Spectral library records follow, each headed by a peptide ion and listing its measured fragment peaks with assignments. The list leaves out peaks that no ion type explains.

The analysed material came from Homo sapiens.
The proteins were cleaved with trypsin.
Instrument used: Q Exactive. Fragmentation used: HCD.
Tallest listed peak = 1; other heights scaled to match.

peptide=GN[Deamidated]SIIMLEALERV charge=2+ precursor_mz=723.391
102.055 = 0.051 imm E
104.053 = 0.044 imm M
173.056 = 0.075 b(2)
173.129 = 0.111 internal SI-CO
199.180 = 0.104 internal II-CO
201.122 = 0.108 internal SI
217.136 = 0.086 internal IM-CO
227.175 = 0.060 internal II
242.077 = 0.247 b(3)-H2O
243.133 = 0.048 internal LE
245.132 = 0.092 internal IM
257.160 = 0.036 y(2)-NH3
260.087 = 0.181 b(3)
274.186 = 0.092 y(2)
314.170 = 0.046 internal LEA
345.177 = 0.227 a(4)
355.160 = 0.301 b(4)-H2O
358.214 = 0.044 internal IIM
373.170 = 0.122 b(4)
403.229 = 0.085 y(3)
458.261 = 0.162 a(5)
468.243 = 0.063 b(5)-H2O
486.255 = 0.051 b(5)
516.311 = 0.072 y(4)
587.351 = 0.313 y(5)
716.393 = 0.372 y(6)
829.477 = 0.517 y(7)
960.517 = 1.000 y(8)
1073.600 = 0.714 y(9)
1186.691 = 0.087 y(10)
Estimated confidence: 0.98

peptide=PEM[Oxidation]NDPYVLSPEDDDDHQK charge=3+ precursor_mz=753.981
102.055 = 0.178 imm E
110.072 = 0.168 imm H
129.102 = 0.313 y(1)-H2O
130.086 = 0.146 y(1)-NH3
136.076 = 0.952 imm Y
147.112 = 0.199 y(1)
157.097 = 0.147 internal SP-CO
185.092 = 0.410 internal SP
199.107 = 0.234 a(2)
227.102 = 0.252 b(2)
258.144 = 0.181 y(2)-NH3
374.136 = 0.179 b(3)
412.229 = 0.407 y(3)
527.257 = 0.170 y(4)
539.211 = 0.154 b(5)-CH4SO
549.720 = 0.587 y(9)++
585.193 = 0.160 b(5)-H2O
603.207 = 1.000 b(5)
700.257 = 0.231 b(6)
757.312 = 0.181 y(6)
863.321 = 0.989 b(7)
872.334 = 0.335 y(7)
944.389 = 0.214 b(8)-H2O
962.390 = 0.520 b(8)
1098.431 = 0.891 y(9)
1185.465 = 0.379 y(10)
1298.546 = 0.207 y(11)
Estimated confidence: 0.99

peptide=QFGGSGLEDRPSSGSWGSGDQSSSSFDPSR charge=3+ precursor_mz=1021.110
101.071 = 0.069 a(1)
120.081 = 0.073 imm F
159.092 = 0.148 imm W
175.119 = 0.100 y(1)
248.139 = 0.200 a(2)
258.123 = 0.051 b(2)-H2O
259.108 = 0.072 b(2)-NH3
276.134 = 0.066 b(2)
316.128 = 0.051 b(3)-NH3
341.192 = 0.050 y(3)-H2O
342.177 = 0.047 y(3)-NH3
359.203 = 1.000 y(3)
373.150 = 0.069 b(4)-NH3
460.179 = 0.039 b(5)-NH3
474.231 = 0.052 y(4)
517.204 = 0.035 b(6)-NH3
621.298 = 0.035 y(5)
708.328 = 0.058 y(6)
795.366 = 0.095 y(7)
873.373 = 0.042 b(9)-H2O
882.392 = 0.145 y(8)
969.426 = 0.150 y(9)
973.911 = 0.043 b(20)-H2O++
1015.112 = 0.212 precursor-H2O+++
1030.468 = 0.073 b(10)-NH3
1080.440 = 0.062 y(10)-NH3
1085.974 = 0.083 y(21)++
1097.481 = 0.099 y(10)
1143.481 = 0.037 y(22)++
1207.992 = 0.054 y(23)++
1212.500 = 0.041 y(11)
1264.539 = 0.039 y(24)++
1269.526 = 0.058 y(12)
1293.046 = 0.058 y(25)++
1343.060 = 0.083 b(27)-H2O++
1356.562 = 0.089 y(13)
1393.602 = 0.217 y(28)++
1413.585 = 0.093 y(14)
1445.623 = 0.059 b(15)-NH3
Estimated confidence: 0.99